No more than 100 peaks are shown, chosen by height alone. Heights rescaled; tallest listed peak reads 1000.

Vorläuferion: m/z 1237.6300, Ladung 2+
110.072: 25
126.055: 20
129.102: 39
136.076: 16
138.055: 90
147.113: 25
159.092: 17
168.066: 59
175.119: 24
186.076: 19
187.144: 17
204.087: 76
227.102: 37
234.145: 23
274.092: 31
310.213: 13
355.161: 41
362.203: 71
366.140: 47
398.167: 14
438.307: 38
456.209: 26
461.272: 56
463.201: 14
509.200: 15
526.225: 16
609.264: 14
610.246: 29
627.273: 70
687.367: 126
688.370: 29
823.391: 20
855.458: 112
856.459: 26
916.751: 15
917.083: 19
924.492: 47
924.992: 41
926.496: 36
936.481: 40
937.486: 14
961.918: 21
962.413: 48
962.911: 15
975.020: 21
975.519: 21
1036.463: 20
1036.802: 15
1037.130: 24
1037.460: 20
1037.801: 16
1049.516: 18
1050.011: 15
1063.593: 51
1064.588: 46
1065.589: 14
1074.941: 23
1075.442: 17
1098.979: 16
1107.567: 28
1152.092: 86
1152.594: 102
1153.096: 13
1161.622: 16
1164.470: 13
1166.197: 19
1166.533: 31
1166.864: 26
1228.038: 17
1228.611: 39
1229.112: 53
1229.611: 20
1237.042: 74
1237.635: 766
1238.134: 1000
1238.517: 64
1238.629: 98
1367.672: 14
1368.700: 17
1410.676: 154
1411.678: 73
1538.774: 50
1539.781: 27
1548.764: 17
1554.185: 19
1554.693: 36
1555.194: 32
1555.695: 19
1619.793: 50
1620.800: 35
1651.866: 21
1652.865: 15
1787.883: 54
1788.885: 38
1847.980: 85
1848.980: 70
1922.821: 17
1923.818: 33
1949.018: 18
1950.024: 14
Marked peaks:
129.10	y1-H2O
147.11	y1
227.10	int(PE)
234.15	y2
310.21	int(PVL)
355.16	int(PEQ)
362.20	y4
398.17	b4
438.31	int(PVLK)
456.21	int(PEQT)
461.27	y5
509.20	b5-NH3
526.23	b5
609.26	b6-H2O
610.25	b6-NH3
627.27	b6
687.37	y7
688.37	y7 isotope
823.39	b8
855.46	y9
856.46	y9 isotope
924.49	y18^2
924.99	y18^2 isotope
926.50	y10
936.48	b9
937.49	b9 isotope
975.02	y19^2
975.52	y19^2 isotope
1152.09	y22^2
1152.59	y22^2 isotope
1153.10	y22^2 2nd isotope
1161.62	b11
1228.61	prec-H2O^2
1229.11	prec-H2O^2 isotope
1229.61	prec-H2O^2 2nd isotope
1410.68	y14
1411.68	y14 isotope
1538.77	y15
1539.78	y15 isotope
1548.76	b14
1619.79	b15
1620.80	b15 isotope
1651.87	y16
1652.87	y16 isotope
1787.88	b17
1788.89	b17 isotope
1847.98	y18
1848.98	y18 isotope
1949.02	y19
1950.02	y19 isotope
Candidate sequences:
1. GNPEQTPVLKPEEEAPAPEVGASK (very high, 99%)
Modifications: none
Elemental formula: C107H172N28O39
Matched intensity: 40%
Source protein: Vitronectin (VTN, P04004)
Location: 108-131
Protein's organism: Homo sapiens

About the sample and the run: Sample origin: Homo sapiens. Conditions of this sample: material: blood plasma. enzyme=trypsin. Peptide fragmentation: HCD.